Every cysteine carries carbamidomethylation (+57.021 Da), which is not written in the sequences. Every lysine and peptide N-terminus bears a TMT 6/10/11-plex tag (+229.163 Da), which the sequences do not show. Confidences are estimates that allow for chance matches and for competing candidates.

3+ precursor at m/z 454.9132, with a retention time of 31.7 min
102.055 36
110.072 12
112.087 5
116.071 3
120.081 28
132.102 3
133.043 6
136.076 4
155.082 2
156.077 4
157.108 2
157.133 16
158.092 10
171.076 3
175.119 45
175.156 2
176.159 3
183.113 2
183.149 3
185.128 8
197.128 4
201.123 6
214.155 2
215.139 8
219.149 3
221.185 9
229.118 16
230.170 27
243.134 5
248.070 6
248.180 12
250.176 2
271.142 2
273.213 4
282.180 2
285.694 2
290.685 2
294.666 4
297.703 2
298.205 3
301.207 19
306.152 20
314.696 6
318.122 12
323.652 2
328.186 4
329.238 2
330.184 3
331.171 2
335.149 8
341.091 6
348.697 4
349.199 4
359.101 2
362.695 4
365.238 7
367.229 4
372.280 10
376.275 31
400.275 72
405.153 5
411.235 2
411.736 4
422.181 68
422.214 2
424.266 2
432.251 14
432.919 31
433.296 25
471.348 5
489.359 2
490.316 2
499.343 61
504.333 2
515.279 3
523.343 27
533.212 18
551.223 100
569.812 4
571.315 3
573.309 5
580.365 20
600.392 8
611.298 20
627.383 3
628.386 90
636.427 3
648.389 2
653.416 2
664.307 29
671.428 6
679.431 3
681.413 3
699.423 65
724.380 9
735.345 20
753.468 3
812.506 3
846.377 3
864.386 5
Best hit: AVVEALESCR
Confidence in the match: high
Close rivals: none in contention
Molecular formula: C54[13C]4H100N15[15N]O19S | Calculated monoisotopic mass: 1361.7176 Da | Neutral mass: 1361.718 Da | Stretches of unproven order: none
Matched peaks:
551.22 y(4)+
628.39 b(4)+
400.28 b(2)+
422.18 y(3)+
699.42 b(5)+
499.34 b(3)+
175.12 y(1)+
102.06 imm E
664.31 y(5)+
230.17 whole tag
735.35 y(6)+
301.21 b(1)+
533.21 y(4)-H2O+
157.13 internal-AL-CO
229.12 internal-VE
318.12 y(2)-NH3+
158.09 y(1)-NH3+
372.28 a(2)+
600.39 a(4)+
335.15 y(2)+
215.14 internal-LE-CO
185.13 internal-AL
248.07 internal-SC
201.12 internal-VE-CO
671.43 a(5)+
133.04 imm C(cam)
864.39 y(7)+
243.13 internal-LE
112.09 imm R-NH3
405.15 y(3)-NH3+
471.35 a(3)+
328.19 internal-VVE
273.21 a(1)+
812.51 b(6)+
681.41 b(5)-H2O+
846.38 y(7)-H2O+
323.65 y(5)-H2O++
157.11 y(1)-H2O+

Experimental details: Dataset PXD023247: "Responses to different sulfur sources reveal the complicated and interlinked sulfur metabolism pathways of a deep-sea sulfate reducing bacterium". The sample was sourced from Oceanidesulfovibrio marinus. Recorded for this sample: run type: fraction series; strain: CS1; material: cells. The peptides result from digestion with trypsin. Mass spectrometer Q Exactive Plus, fragmentation HCD.